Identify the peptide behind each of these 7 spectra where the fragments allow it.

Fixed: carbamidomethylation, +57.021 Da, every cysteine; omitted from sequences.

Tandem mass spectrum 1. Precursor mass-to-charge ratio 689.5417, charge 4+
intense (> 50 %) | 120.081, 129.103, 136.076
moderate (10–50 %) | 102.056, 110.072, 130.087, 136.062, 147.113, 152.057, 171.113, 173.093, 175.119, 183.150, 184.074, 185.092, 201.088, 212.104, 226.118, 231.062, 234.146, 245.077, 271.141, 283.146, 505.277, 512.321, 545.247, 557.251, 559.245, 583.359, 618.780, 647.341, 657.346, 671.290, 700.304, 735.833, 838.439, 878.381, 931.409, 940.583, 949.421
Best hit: unknown

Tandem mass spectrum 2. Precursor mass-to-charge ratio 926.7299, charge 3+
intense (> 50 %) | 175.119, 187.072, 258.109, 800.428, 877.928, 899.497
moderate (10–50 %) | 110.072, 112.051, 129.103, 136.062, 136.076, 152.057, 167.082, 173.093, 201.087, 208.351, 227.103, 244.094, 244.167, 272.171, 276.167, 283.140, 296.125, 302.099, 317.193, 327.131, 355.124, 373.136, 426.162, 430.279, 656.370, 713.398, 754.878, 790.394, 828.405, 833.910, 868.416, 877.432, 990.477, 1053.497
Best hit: not identified

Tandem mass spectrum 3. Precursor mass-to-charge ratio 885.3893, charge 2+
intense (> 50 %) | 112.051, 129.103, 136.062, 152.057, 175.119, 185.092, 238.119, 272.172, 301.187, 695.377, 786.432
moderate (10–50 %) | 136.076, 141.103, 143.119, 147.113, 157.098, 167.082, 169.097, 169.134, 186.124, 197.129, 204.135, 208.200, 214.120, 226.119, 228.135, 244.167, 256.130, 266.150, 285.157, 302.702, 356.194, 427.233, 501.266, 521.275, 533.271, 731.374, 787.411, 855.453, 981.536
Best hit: SPAPS(ph)VPTS(ph)PTLSSPGK (confidence 45%) or SPAPS(ph)VPTSPTLSS(ph)PGK (confidence 25%) or SPAPS(ph)VPTSPTLS(ph)SPGK (confidence 10%)
Positional isomers that this scan does not fully resolve.
Interpreted peaks (top candidate): 147.113 is y1+; 204.135 is y2+; 301.187 is y3+; 786.432 is y8+; 185.092 is b2+; 256.130 is b3+; 129.103 is y1-H2O+; 186.124 is y2-H2O+; 855.453 is y9-H3PO4+; 167.082 is b2-H2O+; 238.119 is b3-H2O+; 521.275 is b6-H3PO4+; 157.098 is a2+; 228.135 is a3+; 266.150 is int PAP

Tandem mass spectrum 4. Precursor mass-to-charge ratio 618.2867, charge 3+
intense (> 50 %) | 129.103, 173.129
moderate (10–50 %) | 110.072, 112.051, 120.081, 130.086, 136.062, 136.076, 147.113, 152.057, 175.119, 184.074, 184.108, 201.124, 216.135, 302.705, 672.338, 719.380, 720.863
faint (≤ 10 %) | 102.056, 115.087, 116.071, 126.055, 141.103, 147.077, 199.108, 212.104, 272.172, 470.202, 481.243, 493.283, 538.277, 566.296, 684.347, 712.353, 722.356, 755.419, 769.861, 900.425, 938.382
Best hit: no confident match

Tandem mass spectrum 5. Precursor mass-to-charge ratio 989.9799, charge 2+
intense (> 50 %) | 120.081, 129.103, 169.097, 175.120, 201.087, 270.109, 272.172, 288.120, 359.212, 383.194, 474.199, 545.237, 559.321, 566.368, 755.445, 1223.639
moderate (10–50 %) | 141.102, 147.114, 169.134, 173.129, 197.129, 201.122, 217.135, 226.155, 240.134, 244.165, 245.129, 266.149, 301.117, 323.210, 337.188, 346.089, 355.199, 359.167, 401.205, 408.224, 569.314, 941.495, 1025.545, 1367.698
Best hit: AESLLGSPTSGGS(ph)PVSLSPR (confidence 70%) or AESLLGSPTS(ph)GGSPVSLSPR (confidence 25%)
Positional isomers that this scan does not fully resolve.
Interpreted peaks (top candidate): 175.120 is y1+; 272.172 is y2+; 559.321 is y5+; 755.445 is y7+; 201.087 is b2+; 288.120 is b3+; 401.205 is b4+; 1025.545 is y11-H3PO4+; 1367.698 is y15-H3PO4+; 270.109 is b3-H2O+; 383.194 is b4-H2O+; 169.134 is int PV-CO; 173.129 is int SL-CO; 197.129 is int PV; 201.122 is int SL; 355.199 is int LGSP

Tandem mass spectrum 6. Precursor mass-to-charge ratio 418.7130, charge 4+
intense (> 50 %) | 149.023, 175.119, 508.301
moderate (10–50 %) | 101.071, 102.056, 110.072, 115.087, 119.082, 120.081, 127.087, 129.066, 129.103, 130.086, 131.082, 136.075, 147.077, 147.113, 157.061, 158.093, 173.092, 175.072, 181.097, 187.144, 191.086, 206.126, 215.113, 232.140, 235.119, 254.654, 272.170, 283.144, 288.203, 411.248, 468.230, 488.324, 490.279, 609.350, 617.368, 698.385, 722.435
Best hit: no peptide assigned

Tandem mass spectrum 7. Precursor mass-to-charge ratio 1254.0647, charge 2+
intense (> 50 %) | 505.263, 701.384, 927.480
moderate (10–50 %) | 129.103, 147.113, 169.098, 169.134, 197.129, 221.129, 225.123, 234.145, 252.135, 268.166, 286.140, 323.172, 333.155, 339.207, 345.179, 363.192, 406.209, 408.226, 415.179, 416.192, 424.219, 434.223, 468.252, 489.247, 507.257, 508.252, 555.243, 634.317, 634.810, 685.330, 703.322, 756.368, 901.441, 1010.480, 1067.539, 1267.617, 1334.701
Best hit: no reliable match

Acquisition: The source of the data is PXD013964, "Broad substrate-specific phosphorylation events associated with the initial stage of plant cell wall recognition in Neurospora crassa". Derived from Neurospora crassa. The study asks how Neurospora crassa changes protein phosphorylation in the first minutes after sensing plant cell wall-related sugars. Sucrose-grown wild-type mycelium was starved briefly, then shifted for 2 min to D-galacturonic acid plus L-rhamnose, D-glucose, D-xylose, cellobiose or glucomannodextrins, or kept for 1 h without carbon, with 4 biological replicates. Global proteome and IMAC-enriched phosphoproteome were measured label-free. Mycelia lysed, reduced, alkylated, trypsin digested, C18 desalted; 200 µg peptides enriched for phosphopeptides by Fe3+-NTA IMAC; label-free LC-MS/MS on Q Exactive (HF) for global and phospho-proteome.